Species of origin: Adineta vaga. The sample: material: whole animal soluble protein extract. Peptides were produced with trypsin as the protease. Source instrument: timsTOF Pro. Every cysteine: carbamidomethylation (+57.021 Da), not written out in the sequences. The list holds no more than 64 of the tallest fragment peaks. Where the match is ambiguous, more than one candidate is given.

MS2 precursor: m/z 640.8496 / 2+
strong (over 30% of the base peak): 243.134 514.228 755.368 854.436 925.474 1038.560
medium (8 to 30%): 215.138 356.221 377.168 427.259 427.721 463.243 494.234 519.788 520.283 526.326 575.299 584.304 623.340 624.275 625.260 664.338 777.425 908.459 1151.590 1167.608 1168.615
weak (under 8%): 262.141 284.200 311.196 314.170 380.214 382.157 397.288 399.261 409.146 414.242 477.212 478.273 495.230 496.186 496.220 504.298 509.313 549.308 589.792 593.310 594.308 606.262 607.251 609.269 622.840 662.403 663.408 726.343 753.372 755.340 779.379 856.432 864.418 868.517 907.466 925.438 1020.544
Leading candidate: IEIAVLQHDDK
Confidence: very high, 99%
Not ruled out: nothing close
PTMs: none
Calculated mass: 1279.6772 Da
Precursor error: +5.8 ppm
Explained intensity: 75%
Bond coverage: 8 of 10
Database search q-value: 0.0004
Observed mass: 1279.685 Da
Order taken from the database: L6-Q7, D10-K11
Identified fragments: y8 925.474 | y6 755.368 | y7 854.436 | y4 514.228 | y9 1038.560 | b2 243.134 | y5-NH3 625.260 | y9^2 519.788 | b4 427.259 | y5-H2O 624.275 | y3 377.168 | y8^2 463.243 | b3 356.221 | y10^2 584.304 | y10-H2O^2 575.299 | y10 1167.608 | a2 215.138 | b5 526.326 | y7^2 427.721 | y8-NH3 908.459 | y8-H2O 907.466 | a4 399.261 | int. EIA 314.170 | y2 262.141 | y9-H2O 1020.544 | y4-H2O 496.220 | int. IAV 284.200